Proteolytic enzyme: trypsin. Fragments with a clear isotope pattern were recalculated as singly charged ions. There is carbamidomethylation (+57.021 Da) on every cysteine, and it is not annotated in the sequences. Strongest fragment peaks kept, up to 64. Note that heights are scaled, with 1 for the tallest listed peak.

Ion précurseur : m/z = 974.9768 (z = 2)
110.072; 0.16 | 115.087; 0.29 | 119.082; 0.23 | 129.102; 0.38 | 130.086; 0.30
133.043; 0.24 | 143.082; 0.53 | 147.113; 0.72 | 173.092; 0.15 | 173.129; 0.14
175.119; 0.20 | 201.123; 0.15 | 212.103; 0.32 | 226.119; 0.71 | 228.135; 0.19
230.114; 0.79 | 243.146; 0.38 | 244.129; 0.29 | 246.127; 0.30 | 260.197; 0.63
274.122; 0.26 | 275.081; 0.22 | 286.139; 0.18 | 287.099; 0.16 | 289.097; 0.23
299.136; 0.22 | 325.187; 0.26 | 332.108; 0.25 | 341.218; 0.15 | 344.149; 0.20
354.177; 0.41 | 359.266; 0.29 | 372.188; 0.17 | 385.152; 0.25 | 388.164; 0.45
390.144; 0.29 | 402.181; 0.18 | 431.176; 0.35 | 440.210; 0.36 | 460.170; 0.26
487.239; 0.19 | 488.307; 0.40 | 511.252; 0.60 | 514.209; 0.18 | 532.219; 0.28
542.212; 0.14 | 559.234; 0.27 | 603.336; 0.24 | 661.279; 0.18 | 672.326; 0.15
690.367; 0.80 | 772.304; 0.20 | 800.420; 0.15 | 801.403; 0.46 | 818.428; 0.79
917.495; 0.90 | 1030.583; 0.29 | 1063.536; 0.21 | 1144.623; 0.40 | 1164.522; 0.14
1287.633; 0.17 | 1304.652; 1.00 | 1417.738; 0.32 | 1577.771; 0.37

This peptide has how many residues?
It has 17 residues.

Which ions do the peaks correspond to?
147.113 -> y1, 260.197 -> y2, 359.266 -> y3, 488.307 -> y4, 603.336 -> y5, 690.367 -> y6, 818.428 -> y7, 917.495 -> y8, 1030.583 -> y9, 1144.623 -> y10, 1304.652 -> y11, 1417.738 -> y12, 1577.771 -> y13, 143.082 -> b2, 244.129 -> b3, 372.188 -> b4, 532.219 -> b5, 129.102 -> y1-H2O, 130.086 -> y1-NH3, 800.420 -> y7-H2O, 801.403 -> y7-NH3, 1287.633 -> y11-NH3, 226.119 -> b3-H2O, 354.177 -> b4-H2O, 514.209 -> b5-H2O, 115.087 -> a2, 173.092 -> int(AT), 212.103 -> int(TQ-H2O), 228.135 -> int(NL), 230.114 -> int(TQ), 246.127 -> int(CI-CO), 274.122 -> int(CI), 275.081 -> int(CN), 289.097 -> int(QC), 332.108 -> int(SDE), 341.218 -> int(LVQ), 388.164 -> int(ICN), 390.144 -> int(TQC), 402.181 -> int(QCI), 431.176 -> int(SDEV), 460.170 -> int(QSDE), 133.043 -> immonium C(cam)

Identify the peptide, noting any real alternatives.
#1 AATQCICNLVQSDEVIK [secure, 99%]

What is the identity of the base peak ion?
That's y11 at m/z 1304.652, in other words the last 11 residues (CNLVQSDEVIK), charge 1+.

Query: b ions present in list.
b2, b3, b4 and b5.